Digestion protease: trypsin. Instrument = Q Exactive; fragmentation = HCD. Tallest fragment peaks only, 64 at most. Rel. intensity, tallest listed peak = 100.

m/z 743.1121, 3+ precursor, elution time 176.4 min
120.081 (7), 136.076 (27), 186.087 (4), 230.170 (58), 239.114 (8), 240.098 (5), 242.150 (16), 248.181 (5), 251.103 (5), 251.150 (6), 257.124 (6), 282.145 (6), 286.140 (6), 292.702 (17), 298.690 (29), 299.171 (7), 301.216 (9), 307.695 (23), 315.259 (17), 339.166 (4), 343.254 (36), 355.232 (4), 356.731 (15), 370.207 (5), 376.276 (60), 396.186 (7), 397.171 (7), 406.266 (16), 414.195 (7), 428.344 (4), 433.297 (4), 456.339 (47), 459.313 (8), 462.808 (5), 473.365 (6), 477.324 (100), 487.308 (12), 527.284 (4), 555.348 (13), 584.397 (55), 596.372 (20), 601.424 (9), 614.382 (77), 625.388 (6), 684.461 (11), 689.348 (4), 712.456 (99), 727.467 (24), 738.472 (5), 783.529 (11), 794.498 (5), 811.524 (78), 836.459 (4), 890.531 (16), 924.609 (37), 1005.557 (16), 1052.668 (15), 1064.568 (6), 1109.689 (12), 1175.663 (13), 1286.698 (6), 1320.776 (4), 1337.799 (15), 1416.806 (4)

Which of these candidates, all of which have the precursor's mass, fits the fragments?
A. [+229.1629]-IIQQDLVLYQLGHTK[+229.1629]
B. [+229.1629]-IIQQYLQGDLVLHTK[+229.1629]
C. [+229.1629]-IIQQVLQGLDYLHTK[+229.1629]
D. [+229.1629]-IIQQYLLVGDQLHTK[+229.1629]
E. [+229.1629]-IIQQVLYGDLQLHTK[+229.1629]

Option C. The counts of b and y ions that match are 8 for A, 9 for B, 18 for C, 9 for D and 12 for E.

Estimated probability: 0.99
Fragment annotation: 136.076: imm. Y | 186.087: internal-QG | 230.170: whole tag | 239.114: internal-HT | 242.150: internal-IQ | 251.150: internal-LH | 257.124: internal-QQ | 286.140: internal-GLD | 298.690: y3-H2O++ | 299.171: internal-LQG | 307.695: y3++ | 315.259: a1 | 343.254: b1 | 355.232: y4-H2O++ | 370.207: internal-IQQ | 376.276: y1 | 414.195: internal-QGLD | 428.344: a2 | 456.339: b2 | 459.313: y2-H2O | 477.324: y2 | 584.397: b3 | 596.372: y3-H2O | 614.382: y3 | 684.461: a4 | 712.456: b4 | 727.467: y4 | 783.529: a5 | 794.498: b5-NH3 | 811.524: b5 | 890.531: y5 | 924.609: b6 | 1005.557: y6 | 1052.668: b7 | 1109.689: b8 | 1175.663: y8 | 1286.698: y9-NH3 | 1320.776: b10-NH3 | 1337.799: b10 | 1416.806: y10